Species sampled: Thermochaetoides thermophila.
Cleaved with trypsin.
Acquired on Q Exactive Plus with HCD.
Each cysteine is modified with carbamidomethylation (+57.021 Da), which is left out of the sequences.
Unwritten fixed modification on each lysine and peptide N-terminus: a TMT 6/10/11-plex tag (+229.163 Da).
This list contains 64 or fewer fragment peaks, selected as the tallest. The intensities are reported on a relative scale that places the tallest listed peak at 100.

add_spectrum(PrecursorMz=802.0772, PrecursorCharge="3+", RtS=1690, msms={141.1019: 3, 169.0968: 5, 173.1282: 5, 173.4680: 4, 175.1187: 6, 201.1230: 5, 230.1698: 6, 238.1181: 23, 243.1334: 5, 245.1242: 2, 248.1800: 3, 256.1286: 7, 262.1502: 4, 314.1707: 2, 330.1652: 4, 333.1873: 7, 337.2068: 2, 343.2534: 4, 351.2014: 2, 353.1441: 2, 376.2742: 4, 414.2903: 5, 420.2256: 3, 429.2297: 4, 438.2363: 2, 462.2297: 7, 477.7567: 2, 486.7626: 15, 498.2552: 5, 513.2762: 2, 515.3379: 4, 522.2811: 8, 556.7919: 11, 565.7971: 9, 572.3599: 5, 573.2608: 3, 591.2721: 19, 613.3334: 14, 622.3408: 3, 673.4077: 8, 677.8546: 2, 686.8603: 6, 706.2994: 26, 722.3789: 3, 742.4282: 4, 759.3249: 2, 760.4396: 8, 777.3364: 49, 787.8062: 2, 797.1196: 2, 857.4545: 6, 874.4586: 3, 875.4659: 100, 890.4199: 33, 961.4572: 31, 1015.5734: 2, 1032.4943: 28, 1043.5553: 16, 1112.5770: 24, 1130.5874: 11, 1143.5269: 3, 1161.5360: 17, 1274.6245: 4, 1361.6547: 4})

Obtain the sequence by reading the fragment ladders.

Charge 3+ and m/z 802.0772 put the neutral mass of the precursor at 2403.210 Da.

y fragments, read from the C-terminus, starting with one water and one proton (19.018):
y1 175.1187: +156.1009 = R
y2 262.1502: +87.0315 = S
y3 333.1873: +71.0371 = A
y4 462.2297: +129.0424 = E
y5 591.2721: +129.0424 = E
y6 706.2994: +115.0273 = D
y7 777.3364: +71.0370 = A
y8 890.4199: +113.0835 = L/I
y9 961.4572: +71.0373 = A
y10 1032.4943: +71.0371 = A
y11 1161.5360: +129.0417 = E
y12 1274.6245: +113.0885 = L/I
y13 1361.6547: +87.0302 = S
The gap from the last y ion to the whole peptide (MH+) is 1042.56, which corresponds to a gap, left open

b ladder as read from the N-terminus, with a proton (1.007) as the base:
b1 343.2534: +342.2461 = L/I with the terminal +229.16
b2 414.2903: +71.0369 = A
b3 515.3379: +101.0476 = T
b4 572.3599: +57.0220 = G
b5 673.4077: +101.0478 = T
b6 760.4396: +87.0319 = S
b7 875.4659: +115.0263 = D
b9 1043.5553: +168.0894 = perhaps A + P (order unknown)
b10 1130.5874: +87.0321 = S

From these steps alone: LATGTSD<168.0894>SLEAALADEEASR. L is written for L/I.

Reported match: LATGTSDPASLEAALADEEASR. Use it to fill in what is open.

PA accounts for the 168.0894 gap (calc. 168.090).
The whole peptide comes to 2403.197 Da, against 2403.210 measured.

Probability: 0.90
Annotated peaks: 141.1019 is int PA-CO | 169.0968 is int PA | 173.1282 is int SL-CO | 175.1187 is y1 | 201.1230 is int SL | 230.1698 is tag ion | 238.1181 is int PAS-H2O | 243.1334 is int LE | 245.1242 is y2-NH3 | 256.1286 is int PAS | 262.1502 is y2 | 314.1707 is int LEA | 330.1652 is int SLE | 333.1873 is y3 | 343.2534 is b1 | 414.2903 is b2 | 462.2297 is y4 | 498.2552 is int PASLE | 515.3379 is b3 | 572.3599 is b4 | 573.2608 is y5-H2O | 591.2721 is y5 | 673.4077 is b5 | 706.2994 is y6 | 742.4282 is b6-H2O | 759.3249 is y7-H2O | 760.4396 is b6 | 777.3364 is y7 | 857.4545 is b7-H2O | 875.4659 is b7 | 890.4199 is y8 | 961.4572 is y9 | 1032.4943 is y10 | 1043.5553 is b9 | 1112.5770 is b10-H2O | 1130.5874 is b10 | 1143.5269 is y11-H2O | 1161.5360 is y11 | 1274.6245 is y12 | 1361.6547 is y13